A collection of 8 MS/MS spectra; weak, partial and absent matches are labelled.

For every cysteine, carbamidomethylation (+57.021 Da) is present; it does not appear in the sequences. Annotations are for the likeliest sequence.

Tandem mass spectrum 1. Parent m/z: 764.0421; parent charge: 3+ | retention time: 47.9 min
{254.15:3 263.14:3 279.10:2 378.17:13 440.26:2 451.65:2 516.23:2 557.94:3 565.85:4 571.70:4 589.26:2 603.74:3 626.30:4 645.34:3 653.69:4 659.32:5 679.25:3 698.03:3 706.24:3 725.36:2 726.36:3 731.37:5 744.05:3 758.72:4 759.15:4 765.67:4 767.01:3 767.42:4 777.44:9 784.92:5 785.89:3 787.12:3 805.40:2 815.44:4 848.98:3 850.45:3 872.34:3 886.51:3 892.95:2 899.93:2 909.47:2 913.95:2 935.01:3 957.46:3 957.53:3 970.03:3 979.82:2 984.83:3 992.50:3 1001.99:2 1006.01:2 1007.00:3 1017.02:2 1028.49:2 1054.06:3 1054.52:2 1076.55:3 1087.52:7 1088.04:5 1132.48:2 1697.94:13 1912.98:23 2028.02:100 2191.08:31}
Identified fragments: 263.14: b2, 378.17: b3, 767.42: y12^2, 777.44: y6, 957.46: b15^2, 1006.01: y16-NH3^2, 1087.52: y17-NH3^2, 1912.98: y15, 2028.02: y16, 2191.08: y17
Top hit: VYDSEYCDILRVPFRTEK, probability 90%
Error: -2.4 ppm | Bonds covered: 6 of 17

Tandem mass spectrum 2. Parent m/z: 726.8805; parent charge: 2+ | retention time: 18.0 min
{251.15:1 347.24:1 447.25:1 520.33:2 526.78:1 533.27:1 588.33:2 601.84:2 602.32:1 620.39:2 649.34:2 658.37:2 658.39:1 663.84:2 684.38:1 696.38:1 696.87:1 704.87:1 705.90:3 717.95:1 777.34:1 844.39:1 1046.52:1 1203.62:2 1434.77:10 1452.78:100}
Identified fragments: 251.15: b2, 520.33: b5, 588.33: y4, 649.34: y11-H2O^2
Top hit: HLLGVTDEERQR, probability 90%
Error: -1.1 ppm | Bonds covered: 3 of 11

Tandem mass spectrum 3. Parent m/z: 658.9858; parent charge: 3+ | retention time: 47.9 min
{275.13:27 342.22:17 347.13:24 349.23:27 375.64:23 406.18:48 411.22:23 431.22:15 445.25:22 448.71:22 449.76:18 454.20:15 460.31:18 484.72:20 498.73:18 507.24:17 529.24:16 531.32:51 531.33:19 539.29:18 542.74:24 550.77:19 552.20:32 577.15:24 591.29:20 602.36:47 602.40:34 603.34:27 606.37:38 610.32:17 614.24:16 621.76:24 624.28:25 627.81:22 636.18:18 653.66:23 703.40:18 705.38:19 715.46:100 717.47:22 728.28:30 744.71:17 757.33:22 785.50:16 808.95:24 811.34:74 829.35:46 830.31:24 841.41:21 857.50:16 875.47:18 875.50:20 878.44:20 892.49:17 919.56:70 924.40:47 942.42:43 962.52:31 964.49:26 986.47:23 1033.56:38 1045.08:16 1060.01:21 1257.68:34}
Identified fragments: 507.24: b10^2, 531.32: y5, 602.36: y6, 621.76: b12-H2O^2, 728.28: b7, 875.47: y8, 924.40: b9-H2O, 942.42: b9, 962.52: y9, 1033.56: y10
Top hit: NTHGTGCTLASCIAAELAK, probability 90%
Error: +2.9 ppm | Bonds covered: 6 of 18

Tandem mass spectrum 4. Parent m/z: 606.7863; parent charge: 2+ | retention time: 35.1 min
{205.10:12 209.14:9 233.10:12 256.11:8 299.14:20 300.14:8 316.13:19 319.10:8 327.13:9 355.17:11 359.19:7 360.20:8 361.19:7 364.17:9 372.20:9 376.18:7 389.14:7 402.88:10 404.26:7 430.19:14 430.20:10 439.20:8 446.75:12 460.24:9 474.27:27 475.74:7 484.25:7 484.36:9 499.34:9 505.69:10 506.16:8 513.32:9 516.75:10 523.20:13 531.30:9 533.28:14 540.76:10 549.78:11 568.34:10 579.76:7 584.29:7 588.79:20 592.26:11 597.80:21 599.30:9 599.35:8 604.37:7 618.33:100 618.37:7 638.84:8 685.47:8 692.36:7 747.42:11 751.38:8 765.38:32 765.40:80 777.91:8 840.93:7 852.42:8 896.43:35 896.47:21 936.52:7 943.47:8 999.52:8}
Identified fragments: 299.14: b4-H2O, 361.19: y3, 430.19: b5-H2O, 474.27: y4, 531.30: y5, 540.76: y10-H2O^2, 549.78: y10^2, 597.80: parent-H2O^2, 618.33: y6, 765.38: y7, 896.43: y8
Top hit: GGTTMFSGIADR, probability 90%
Error: -2.0 ppm | Bonds covered: 7 of 11

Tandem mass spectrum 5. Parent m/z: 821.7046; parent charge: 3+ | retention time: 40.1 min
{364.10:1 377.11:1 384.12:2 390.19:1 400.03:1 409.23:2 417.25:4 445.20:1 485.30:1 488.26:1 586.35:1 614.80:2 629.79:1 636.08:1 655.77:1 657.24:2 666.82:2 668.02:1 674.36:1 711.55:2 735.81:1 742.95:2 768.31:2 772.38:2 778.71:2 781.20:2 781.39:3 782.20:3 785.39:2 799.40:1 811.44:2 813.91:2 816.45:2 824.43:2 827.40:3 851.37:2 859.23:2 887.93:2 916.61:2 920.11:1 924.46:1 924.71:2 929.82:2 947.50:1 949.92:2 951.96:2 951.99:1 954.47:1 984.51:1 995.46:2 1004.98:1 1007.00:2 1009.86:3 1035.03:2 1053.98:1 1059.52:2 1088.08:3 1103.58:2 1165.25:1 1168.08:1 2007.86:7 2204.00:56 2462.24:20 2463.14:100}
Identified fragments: 735.81: b12-H2O^2, 1053.98: y17^2, 2007.86: y16, 2204.00: y18
Top hit: MKPVFCGNFEYDARESDLER, probability 60%

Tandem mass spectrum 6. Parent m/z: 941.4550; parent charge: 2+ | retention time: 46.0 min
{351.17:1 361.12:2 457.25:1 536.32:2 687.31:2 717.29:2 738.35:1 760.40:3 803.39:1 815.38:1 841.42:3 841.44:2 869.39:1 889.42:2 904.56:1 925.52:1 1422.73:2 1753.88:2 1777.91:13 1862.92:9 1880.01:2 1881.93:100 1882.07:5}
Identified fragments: 361.12: b3, 717.29: b6, 841.42: y13^2, 1422.73: y11
Top hit: EACVQEVKTWDEFIK, probability 90%
Error: -1.3 ppm | Bonds covered: 4 of 14

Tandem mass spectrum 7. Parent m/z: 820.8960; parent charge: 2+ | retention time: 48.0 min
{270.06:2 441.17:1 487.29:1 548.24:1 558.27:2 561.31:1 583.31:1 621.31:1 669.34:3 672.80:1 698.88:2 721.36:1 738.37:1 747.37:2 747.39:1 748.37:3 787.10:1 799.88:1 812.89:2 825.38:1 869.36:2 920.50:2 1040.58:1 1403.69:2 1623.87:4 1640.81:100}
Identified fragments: nothing assigned
Top hit: VSDHFPFIYCVEK, probability 60%

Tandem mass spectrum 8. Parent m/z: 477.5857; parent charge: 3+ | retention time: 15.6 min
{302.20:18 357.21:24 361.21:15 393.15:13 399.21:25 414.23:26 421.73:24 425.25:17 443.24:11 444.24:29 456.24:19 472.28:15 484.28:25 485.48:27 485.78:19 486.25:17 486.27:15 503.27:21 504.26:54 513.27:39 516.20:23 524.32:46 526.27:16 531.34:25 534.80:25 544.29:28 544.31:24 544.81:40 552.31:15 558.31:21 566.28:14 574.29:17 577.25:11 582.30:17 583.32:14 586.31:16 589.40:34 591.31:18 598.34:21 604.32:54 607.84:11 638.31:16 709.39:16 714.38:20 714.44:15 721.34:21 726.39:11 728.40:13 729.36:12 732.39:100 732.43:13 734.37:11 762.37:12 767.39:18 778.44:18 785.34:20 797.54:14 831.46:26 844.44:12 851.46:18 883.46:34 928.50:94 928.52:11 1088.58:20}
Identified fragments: 361.21: y2, 456.24: y7-NH3^2, 472.28: y3-NH3, 534.80: y9-H2O^2, 582.30: b6-H2O, 586.31: y4-H2O, 604.32: y4, 607.84: y10^2, 714.38: y5-H2O, 732.39: y5, 831.46: y6, 928.50: y7
Top hit: TDKASPVQDKWR, probability 90%
Error: +2.7 ppm | Bonds covered: 6 of 11

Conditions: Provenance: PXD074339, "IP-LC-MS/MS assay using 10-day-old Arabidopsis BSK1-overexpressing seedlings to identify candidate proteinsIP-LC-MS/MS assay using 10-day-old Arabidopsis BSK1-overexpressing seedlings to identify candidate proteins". Source organism: Arabidopsis thaliana. Sample details: material: seedlings; time: 10 days; extract: anti-GFP immunoprecipitation. The proteins underwent trypsin digestion. The fragmentation method was CID, and the measurements were made on timsTOF Pro.